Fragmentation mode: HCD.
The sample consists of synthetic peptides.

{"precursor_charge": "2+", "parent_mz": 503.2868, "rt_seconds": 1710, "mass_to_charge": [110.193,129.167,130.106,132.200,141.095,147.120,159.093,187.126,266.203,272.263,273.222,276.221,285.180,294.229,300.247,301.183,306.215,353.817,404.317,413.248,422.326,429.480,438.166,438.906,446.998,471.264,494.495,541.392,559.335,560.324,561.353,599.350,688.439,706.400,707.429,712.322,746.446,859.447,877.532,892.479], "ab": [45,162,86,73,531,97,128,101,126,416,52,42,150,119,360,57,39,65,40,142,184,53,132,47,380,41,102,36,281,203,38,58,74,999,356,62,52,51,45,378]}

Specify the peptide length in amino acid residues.
It contains 7 residues.

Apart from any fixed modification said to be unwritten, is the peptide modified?
No.

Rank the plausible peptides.
IWFHKFK
Est. probability: 0.90

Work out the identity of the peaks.
159.093: imm(W)
559.335: y4
706.400: y5
859.447: b6
892.479: y6